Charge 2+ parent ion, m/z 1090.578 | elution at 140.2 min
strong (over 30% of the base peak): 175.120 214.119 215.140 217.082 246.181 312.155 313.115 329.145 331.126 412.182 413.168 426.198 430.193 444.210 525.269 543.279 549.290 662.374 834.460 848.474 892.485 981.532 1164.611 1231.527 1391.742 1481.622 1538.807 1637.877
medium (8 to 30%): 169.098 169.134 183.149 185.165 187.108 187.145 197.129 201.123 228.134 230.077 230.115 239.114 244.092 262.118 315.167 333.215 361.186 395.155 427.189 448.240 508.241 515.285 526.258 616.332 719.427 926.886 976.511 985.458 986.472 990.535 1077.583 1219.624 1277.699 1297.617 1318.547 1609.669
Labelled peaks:
* 246.181 = y2
* 333.215 = y3
* 448.240 = y4
* 549.290 = y5
* 662.374 = y6
* 848.474 = y7
* 1077.583 = y9
* 1164.611 = y10
* 1277.699 = y11
* 1391.742 = y12
* 1538.807 = y13
* 1637.877 = y14
* 214.119 = b2
* 329.145 = b3
* 430.193 = b4
* 543.279 = b5
* 412.182 = b4-H2O
* 413.168 = b4-NH3
* 525.269 = b5-H2O
* 515.285 = a5
* 169.098 = internal SV-H2O
* 187.108 = internal SV
* 187.145 = internal TI-CO
* 197.129 = internal TI-H2O
* 201.123 = internal IS
* 215.140 = internal TI
* 217.082 = internal DT
* 228.134 = internal NI
* 230.077 = internal ND
* 230.115 = internal TQ
* 262.118 = internal FN
* 313.115 = internal NDT-H2O
* 315.167 = internal QK[Carboxymethyl]
* 331.126 = internal NDT
* 361.186 = internal VFN
* 444.210 = internal NDTI
Match: VNDTIVFNISTQK[Carboxymethyl]ITDSVK
Probability correct: 75%

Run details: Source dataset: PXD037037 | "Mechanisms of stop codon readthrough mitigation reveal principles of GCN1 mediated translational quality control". Species in the dataset: Caenorhabditis elegans and Homo sapiens. Protease for the digest: trypsin. Which instrument and fragmentation? Q Exactive HF and HCD.